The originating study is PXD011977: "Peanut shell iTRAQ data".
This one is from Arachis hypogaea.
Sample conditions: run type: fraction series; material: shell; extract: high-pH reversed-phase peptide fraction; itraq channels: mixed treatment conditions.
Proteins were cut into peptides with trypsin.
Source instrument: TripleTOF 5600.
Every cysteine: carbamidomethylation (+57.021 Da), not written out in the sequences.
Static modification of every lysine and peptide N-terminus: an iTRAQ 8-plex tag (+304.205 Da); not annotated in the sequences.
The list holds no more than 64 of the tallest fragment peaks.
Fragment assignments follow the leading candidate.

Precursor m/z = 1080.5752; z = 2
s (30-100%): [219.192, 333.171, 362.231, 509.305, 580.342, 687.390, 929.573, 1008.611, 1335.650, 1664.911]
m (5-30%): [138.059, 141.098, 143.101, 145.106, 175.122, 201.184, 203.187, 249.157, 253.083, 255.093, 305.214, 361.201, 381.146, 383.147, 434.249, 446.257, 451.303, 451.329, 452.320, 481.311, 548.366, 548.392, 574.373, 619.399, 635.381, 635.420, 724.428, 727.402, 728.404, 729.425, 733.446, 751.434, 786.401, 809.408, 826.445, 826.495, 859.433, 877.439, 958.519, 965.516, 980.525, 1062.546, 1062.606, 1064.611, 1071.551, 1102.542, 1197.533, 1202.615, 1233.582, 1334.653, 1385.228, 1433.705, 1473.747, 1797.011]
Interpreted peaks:
y6+ 687.390
y8+ +GD 859.433
y11+ +GSV 1102.542
y12+ +M 1233.582
y13+ +T 1334.653
y14+ +V 1433.705
b1+ +G 362.231
b2+ +F 509.305
b3+ +A 580.342
b4+ +F 727.402
b9+ 1202.615
b12+ +VGD 1473.747
a2+ 481.311
prec-H2O++ 1071.551
cleaved tag 305.214
Proposed peptide: GFAFVTMGSVGDAQEAIR (strong)
Modifications: only the fixed ones | Theoretical neutral mass: 2159.0988 Da | Explained intensity: 26% | Bond coverage: 10 of 17 | Residues whose order the peaks leave open: G8-S9, G11-D12, A13-R18